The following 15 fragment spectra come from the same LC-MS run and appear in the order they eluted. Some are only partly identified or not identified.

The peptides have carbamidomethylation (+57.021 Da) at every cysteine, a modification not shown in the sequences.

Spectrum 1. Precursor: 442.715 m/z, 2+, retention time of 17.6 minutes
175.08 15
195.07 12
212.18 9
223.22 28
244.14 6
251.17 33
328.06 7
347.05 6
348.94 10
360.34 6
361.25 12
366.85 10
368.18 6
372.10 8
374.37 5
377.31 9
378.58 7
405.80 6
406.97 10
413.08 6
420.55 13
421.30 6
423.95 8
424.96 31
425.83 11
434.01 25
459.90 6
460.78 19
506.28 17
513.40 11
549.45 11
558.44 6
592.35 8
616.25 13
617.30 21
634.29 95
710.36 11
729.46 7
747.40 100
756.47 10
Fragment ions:
- 634.29: y6
- 251.17: b2
- 223.22: a2
- 434.01: parent-H2O++
- 617.30: y6-NH3
- 175.08: y1
- 616.25: y6-H2O
- 710.36: b7
- 377.31: y7-H2O++
- 347.05: y3
Peptide: LHAESGDR
Probability correct: 0.65
Other contenders: none of these (0.35)

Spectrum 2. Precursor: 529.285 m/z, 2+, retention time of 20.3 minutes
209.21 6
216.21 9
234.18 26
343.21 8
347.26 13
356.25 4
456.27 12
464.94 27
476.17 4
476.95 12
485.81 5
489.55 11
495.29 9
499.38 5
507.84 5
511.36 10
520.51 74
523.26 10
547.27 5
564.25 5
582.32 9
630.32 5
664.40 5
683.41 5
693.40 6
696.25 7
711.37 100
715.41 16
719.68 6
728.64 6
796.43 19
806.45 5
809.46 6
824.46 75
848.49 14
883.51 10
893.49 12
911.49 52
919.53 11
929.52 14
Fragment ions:
- 711.37: b7
- 824.46: b8
- 520.51: parent-H2O++
- 911.49: b9
- 464.94: y9++
- 234.18: y2
- 796.43: a8
- 715.41: y7
- 347.26: y3
- 893.49: b9-H2O
- 883.51: a9
- 511.36: b5
- 582.32: b6
- 216.21: y2-H2O
- 343.21: b3
- 693.40: b7-H2O
- 806.45: b8-H2O
- 683.41: a7
- 564.25: b6-H2O
- 547.27: y5
- 476.17: y4
- 356.25: b7++
Peptide: EGRPAAEISK
Probability correct: 0.99
Other contenders: -
Matched intensity: 77%; Bond coverage: 7 of 9; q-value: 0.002; Order not fixed by the main ion series: G2-R3, P4-A5

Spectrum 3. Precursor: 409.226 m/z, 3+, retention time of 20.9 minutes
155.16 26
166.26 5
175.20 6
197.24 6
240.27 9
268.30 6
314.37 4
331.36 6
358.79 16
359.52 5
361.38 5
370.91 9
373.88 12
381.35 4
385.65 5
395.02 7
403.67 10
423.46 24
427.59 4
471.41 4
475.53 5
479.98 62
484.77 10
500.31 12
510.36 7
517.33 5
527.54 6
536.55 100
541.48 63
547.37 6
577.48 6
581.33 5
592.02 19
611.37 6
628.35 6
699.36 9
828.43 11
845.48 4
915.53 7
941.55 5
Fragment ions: no ion series assigned
Peptide: none found

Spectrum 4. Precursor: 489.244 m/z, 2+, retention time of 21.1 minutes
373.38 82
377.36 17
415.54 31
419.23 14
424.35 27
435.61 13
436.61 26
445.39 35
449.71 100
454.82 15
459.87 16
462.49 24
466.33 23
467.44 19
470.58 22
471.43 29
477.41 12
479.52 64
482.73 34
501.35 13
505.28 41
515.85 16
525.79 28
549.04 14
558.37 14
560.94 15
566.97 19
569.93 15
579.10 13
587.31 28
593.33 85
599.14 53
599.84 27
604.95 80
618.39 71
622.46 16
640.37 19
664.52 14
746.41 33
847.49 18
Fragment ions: no ion series assigned
Peptide: no confident match

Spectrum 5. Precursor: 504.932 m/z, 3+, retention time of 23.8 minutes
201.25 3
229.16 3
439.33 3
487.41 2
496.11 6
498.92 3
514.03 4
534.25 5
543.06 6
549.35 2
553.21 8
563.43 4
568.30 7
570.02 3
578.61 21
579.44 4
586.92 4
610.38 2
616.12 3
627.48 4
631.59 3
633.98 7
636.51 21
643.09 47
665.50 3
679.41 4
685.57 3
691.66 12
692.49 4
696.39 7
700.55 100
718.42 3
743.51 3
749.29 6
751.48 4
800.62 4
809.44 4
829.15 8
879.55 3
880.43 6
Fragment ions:
- 700.55: y11++
- 643.09: y10++
- 578.61: y9++
- 636.51: y5
- 691.66: y11-H2O++ or y11-NH3++
- 229.16: b2
- 439.33: b7++
Peptide: IDEAYREGIYRK
Probability correct: 0.95
Other contenders: -
Matched intensity: 59%; Bond coverage: 4 of 11; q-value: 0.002; Order not fixed by the main ion series: A4-E7, G8-K12

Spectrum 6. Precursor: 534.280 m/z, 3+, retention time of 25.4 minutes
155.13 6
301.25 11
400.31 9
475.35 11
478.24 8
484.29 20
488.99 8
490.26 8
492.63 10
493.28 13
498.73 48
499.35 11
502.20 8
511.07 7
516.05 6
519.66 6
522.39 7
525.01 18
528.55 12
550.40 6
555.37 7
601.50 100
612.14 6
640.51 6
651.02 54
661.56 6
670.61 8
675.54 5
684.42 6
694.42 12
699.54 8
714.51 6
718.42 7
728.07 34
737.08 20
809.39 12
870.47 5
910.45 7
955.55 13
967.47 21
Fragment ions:
- 601.50: b10++
- 651.02: b11++
- 728.07: b13++
- 484.29: b4-H2O
- 528.55: parent-H2O+++
- 301.25: y3
- 400.31: y4
- 699.54: b12++
- 502.20: b4
- 550.40: y10++
Peptide: TREDLDRLSDVPGK
Probability correct: 0.80
Other contenders: none of these (0.20)

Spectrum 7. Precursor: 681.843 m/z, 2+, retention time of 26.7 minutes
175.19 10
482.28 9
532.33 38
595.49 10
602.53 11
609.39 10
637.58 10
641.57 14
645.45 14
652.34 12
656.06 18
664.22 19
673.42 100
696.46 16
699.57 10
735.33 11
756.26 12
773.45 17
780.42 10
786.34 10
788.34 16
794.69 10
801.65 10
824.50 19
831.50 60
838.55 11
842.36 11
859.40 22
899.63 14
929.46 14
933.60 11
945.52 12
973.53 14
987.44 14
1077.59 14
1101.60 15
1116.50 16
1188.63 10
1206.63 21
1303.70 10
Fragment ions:
- 831.50: y7
- 532.33: b4
- 1206.63: y10
- 773.45: b6
- 1101.60: b9
- 973.53: b8
- 1077.59: y9
- 645.45: b5
- 945.52: a8
- 842.36: b7-H2O
- 1188.63: b10
- 175.19: y1
Peptide: REMDLQSLQSR
Probability correct: 0.98
Other contenders: -
Matched intensity: 35%; Bond coverage: 8 of 10; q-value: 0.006; Order not fixed by the main ion series: M3-D4, S7-L8

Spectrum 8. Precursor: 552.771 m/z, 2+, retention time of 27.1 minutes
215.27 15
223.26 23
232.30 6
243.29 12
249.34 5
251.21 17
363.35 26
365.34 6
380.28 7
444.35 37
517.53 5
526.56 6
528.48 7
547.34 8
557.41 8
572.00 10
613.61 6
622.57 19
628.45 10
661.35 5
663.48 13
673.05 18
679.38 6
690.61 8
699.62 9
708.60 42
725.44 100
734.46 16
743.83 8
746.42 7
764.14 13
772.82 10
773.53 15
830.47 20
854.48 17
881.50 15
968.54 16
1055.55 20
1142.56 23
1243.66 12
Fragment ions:
- 725.44: y7
- 444.35: y4
- 363.35: y7++
- 223.26: a2
- 854.48: y8
- 251.21: b2
- 215.27: y2-NH3
- 628.45: y6
- 557.41: y5
- 380.28: b3
- 232.30: y2
- 661.35: b6
Peptide: SYEPAIPDGR
Probability correct: 0.95
Other contenders: -
Matched intensity: 44%; Bond coverage: 6 of 9; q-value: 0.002; Order not fixed by the main ion series: S1-Y2, P7-D8, G9-R10

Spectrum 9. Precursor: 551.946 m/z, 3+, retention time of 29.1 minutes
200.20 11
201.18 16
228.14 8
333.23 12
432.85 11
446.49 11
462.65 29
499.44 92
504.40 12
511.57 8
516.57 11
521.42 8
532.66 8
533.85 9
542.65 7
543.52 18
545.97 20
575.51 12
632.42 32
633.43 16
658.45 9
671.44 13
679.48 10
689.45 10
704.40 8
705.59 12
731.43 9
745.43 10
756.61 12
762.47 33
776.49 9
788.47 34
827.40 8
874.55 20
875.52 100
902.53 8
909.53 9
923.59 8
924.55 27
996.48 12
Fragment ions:
- 762.47: y6
- 632.42: b10++
- 874.55: b7-H2O
- 996.48: y8
- 504.40: y4
- 745.43: b6
- 731.43: b12-H2O++
- 658.45: b5
- 909.53: y7
- 511.57: b8++
Peptide: RKPFESFEELSER
Probability correct: 0.95
Other contenders: -
Matched intensity: 22%; Bond coverage: 6 of 12; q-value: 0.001; Order not fixed by the main ion series: R1-E5, S11-R13

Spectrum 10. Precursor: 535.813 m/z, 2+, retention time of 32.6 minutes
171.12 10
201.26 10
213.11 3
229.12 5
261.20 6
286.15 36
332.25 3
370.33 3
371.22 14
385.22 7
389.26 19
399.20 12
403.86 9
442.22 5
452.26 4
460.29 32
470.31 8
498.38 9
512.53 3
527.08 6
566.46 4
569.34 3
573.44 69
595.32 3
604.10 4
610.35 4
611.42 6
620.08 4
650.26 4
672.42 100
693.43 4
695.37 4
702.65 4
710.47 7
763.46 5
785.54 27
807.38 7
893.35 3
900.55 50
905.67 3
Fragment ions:
- 672.42: y8
- 573.44: y7
- 900.55: y10
- 286.15: b3
- 460.29: y6
- 785.54: y9
- 389.26: y5
- 371.22: a4 or y5-H2O
- 399.20: b4
- 171.12: b2
- 498.38: b5
- 470.31: a5
- 261.20: y3
- 611.42: b6
- 332.25: y4
Peptide: GLDIVIAGAGGK
Probability correct: 0.99
Other contenders: -
Matched intensity: 77%; Bond coverage: 8 of 11; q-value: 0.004; Order not fixed by the main ion series: G1-L2, G10-K12

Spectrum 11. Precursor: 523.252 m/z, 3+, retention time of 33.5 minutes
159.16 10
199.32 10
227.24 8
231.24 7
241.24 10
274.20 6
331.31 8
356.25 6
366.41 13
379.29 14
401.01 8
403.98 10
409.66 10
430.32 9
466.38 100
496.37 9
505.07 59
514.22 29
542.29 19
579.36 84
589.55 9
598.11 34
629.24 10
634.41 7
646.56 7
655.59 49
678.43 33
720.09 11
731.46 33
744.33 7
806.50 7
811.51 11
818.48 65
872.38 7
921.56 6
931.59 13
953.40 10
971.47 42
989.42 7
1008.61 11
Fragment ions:
- 466.38: y8++
- 818.48: y7
- 598.11: b10++
- 731.46: y6
- 931.59: y8
- 366.41: y6++
- 409.66: y7++
- 401.01: y7-H2O++
- 356.25: y3-H2O
Peptide: M(ox)MMQVLSQDNARK
Probability correct: 0.15
Other contenders: MMM(ox)QVLSQDNARK (0.15); MM(ox)MQVLSQDNARK (0.10); none of these (0.60)
The fragments leave the site open.

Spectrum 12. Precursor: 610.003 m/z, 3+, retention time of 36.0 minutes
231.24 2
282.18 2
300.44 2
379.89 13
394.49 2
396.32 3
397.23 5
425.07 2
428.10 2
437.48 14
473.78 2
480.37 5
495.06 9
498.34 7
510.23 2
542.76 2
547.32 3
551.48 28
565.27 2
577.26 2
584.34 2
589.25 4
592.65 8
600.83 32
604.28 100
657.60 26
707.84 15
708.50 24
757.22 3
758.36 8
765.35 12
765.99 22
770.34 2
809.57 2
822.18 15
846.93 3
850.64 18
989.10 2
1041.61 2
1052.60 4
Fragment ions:
- 604.28: parent-H2O+++
- 600.83: y11++
- 551.48: y10++
- 657.60: y12++
- 850.64: y16++
- 822.18: y15++
- 707.84: y13++
- 437.48: y8++
- 379.89: y7++
- 765.35: y14++
- 495.06: y9++
- 592.65: b12++ or y11-NH3++
- 758.36: y7
- 498.34: b5-NH3
- 397.23: b4-NH3
- 1052.60: b10-H2O
- 396.32: b4-H2O
Peptide: QGLDTLVIDDGGSLLRR
Probability correct: 0.99
Other contenders: -
Matched intensity: 77%; Bond coverage: 10 of 16; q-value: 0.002; Order not fixed by the main ion series: G11-R17

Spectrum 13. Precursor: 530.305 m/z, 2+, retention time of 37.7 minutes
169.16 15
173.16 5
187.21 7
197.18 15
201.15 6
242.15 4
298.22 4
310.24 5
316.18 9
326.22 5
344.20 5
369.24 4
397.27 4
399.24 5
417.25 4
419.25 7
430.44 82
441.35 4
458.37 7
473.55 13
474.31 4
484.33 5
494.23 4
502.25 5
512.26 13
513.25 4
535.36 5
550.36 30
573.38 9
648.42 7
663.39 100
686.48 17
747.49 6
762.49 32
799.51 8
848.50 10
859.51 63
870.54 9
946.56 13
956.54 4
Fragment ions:
- 663.39: y5
- 430.44: y7++
- 859.51: y7
- 762.49: y6
- 550.36: y4
- 946.56: y8
- 419.25: y3
- 201.15: b2
- 173.16: a2
- 369.24: a4
- 298.22: b3
- 397.27: b4
Peptide: LSPVIMMLR
Probability correct: 0.90
Other contenders: -
Matched intensity: 63%; Bond coverage: 6 of 8; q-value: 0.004; Order not fixed by the main ion series: M7-R9

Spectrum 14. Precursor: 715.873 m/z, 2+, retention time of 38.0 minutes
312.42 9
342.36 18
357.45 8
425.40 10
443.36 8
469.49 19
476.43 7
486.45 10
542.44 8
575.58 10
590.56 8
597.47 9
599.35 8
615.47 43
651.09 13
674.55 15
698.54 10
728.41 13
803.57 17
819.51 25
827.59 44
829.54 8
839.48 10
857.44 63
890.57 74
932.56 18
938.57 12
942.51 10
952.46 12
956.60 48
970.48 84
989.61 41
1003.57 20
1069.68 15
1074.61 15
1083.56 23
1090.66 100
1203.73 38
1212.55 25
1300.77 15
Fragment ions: no ion series assigned
Peptide: not identified

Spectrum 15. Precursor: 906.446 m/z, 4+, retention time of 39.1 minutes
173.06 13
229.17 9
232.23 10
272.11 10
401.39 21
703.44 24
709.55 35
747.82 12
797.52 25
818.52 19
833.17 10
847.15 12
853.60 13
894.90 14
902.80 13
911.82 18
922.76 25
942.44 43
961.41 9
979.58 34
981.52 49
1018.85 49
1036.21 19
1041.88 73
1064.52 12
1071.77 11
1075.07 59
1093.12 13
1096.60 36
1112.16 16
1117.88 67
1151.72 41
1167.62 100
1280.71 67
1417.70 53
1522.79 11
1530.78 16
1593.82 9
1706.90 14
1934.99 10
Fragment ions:
- 1167.62: y11
- 1041.88: y29+++
- 1117.88: y31+++
- 1280.71: y12
- 1075.07: y30+++
- 1417.70: y13
- 981.52: y9
- 942.44: y26+++
- 1096.60: y10
- 709.55: y13++
- 703.44: y7
- 818.52: y8
- 1530.78: y14
- 894.90: y24+++
- 173.06: b2
- 1093.12: y20-H2O++ or b31+++
- 232.23: y2
- 272.11: b3
- 833.17: y22+++
Peptide: TAVEVALDAAADRHDVETEVLHLADYDLATADGR
Probability correct: 0.99
Other contenders: -
Matched intensity: 65%; Bond coverage: 16 of 33; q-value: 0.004; Order not fixed by the main ion series: T1-A2, A6-D8, A11-D12, R13-V20, L28-D32, G33-R34

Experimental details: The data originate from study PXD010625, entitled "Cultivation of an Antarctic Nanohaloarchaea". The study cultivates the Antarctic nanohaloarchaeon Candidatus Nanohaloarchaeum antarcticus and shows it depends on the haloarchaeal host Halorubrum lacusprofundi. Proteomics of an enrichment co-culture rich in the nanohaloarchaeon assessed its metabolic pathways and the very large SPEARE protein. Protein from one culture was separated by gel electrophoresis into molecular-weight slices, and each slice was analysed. Conditions of this sample: run type: fraction series; organism: Candidatus Nanohaloarchaeum antarcticus with Halorubrum lacusprofundi (enrichment co-culture); material: cells (whole cell protein extract); extract: SDS-PAGE gel slice, in-gel trypsin digest; fraction: gel slice below 52 kDa. The peptides result from digestion with trypsin. Mass spectrometer: Orbitrap Fusion Lumos. Fragment masses are of low resolution, good to about 0.5 m/z.